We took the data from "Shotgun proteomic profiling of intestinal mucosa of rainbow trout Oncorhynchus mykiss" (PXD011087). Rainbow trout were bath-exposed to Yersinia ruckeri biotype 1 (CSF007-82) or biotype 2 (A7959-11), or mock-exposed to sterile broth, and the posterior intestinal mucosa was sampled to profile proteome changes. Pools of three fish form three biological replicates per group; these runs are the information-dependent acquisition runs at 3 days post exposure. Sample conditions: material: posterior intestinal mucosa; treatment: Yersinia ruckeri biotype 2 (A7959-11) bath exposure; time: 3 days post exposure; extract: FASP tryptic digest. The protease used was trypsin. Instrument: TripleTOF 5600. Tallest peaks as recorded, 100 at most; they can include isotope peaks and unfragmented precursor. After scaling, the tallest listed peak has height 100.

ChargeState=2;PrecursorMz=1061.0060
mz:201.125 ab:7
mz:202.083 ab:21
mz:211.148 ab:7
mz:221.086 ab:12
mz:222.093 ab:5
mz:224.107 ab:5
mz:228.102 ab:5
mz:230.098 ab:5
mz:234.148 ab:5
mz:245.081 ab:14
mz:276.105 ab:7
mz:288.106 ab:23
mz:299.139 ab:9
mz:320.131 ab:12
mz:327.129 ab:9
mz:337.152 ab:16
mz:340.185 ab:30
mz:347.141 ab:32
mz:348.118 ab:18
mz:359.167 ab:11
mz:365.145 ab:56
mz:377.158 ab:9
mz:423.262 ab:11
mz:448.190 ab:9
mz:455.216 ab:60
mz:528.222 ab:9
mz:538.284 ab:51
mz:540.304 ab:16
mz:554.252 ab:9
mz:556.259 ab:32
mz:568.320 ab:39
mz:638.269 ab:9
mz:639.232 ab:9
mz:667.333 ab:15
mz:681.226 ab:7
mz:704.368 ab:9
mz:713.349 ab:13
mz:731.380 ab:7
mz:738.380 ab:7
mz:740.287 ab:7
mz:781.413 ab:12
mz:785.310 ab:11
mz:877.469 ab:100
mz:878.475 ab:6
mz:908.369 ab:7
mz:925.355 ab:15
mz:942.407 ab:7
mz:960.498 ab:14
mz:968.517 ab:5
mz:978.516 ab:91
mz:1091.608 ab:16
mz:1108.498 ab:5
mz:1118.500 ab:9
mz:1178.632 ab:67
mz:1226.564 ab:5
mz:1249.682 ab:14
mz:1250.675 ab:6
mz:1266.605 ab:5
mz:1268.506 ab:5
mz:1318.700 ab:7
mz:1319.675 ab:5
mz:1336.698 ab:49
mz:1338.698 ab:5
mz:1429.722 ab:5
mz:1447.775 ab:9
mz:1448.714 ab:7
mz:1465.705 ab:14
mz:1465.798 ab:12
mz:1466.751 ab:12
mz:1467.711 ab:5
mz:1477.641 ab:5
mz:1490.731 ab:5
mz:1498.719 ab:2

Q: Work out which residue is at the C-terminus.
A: Lysine, i.e. K.

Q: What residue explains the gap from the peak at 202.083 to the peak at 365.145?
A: gap=163.062; residue=tyrosine (Y); residue mass=163.063

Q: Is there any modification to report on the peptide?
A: No, there is none to report.

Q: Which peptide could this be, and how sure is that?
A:
#1 NSYYGAESASITPLEDLYK, secure

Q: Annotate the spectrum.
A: 877.469 y7, 978.516 y8, 1178.632 y10, 455.216 internal PLED, 365.145 b3, 538.284 y4, 1336.698 y12, 347.141 b3-18, 340.185 internal PLE, 202.083 b2, 348.118 b3-17, 337.152 a3, 1091.608 y9, 667.333 y5, 925.355 b9-18, 1249.682 y11, 960.498 y8-18, 423.262 y3, 785.310 b7, 638.269 b6-18, 639.232 b6-17, 201.125 internal SI, 1318.700 y12-18, 1448.714 y13-17, 878.475 y7 M+1, 1319.675 y12-17

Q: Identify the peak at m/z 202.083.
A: m/z 202.083 is assigned as b2, that is, the first 2 residues (NS), charge 1+.

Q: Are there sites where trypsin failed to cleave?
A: None were missed.

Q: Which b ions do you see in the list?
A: b2, b3 and b7.